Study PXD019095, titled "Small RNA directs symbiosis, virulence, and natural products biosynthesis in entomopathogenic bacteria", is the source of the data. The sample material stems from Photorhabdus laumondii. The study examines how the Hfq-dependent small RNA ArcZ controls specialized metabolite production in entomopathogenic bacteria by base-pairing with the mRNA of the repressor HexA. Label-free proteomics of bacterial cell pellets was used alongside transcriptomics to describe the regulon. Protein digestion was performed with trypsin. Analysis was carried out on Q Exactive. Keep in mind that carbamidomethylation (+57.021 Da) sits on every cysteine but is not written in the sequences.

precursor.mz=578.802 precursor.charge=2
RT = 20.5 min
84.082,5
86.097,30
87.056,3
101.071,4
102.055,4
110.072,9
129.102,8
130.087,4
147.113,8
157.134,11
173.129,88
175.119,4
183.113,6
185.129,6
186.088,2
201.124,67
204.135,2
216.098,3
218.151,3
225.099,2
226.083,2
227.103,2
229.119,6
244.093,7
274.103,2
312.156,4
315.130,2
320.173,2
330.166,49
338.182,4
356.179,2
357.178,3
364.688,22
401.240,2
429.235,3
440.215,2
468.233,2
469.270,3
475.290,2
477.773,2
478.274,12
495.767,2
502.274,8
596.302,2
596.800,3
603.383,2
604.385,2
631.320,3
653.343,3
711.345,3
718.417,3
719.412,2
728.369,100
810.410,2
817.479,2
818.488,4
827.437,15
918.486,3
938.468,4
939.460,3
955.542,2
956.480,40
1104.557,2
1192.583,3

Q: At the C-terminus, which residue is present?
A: R, that is, arginine.

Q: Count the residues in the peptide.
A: The peptide has 10 residues.

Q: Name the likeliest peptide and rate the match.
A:
- TVEVPENVNR: 99%

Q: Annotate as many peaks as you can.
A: 175.12 [y1+], 502.27 [y4+], 631.32 [y5+], 728.37 [y6+], 364.69 [y6++], 827.44 [y7+], 956.48 [y8+], 201.12 [b2+], 330.17 [b3+], 429.24 [b4+], 711.35 [y6-NH3+], 356.18 [y6-NH3++], 810.41 [y7-NH3+], 938.47 [y8-H2O+], 939.46 [y8-NH3+], 183.11 [b2-H2O+], 312.16 [b3-H2O+], 173.13 [a2+], 401.24 [a4+], 216.10 [int(EN-CO)], 226.08 [int(EN-H2O)], 227.10 [int(PE)], 229.12 [int(VE)], 244.09 [int(EN)], 440.22 [int(VPEN)], 87.06 [imm(N)], 102.06 [imm(E)]

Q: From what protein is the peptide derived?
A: ABC transporter substrate-binding protein (GPY51_01635, A0A6L9JFS6), residues 40 to 49.

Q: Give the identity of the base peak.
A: The peak at m/z 728.369 is y6+: the last 6 residues (PENVNR), charge 1+.

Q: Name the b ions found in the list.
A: b2, b3 and b4.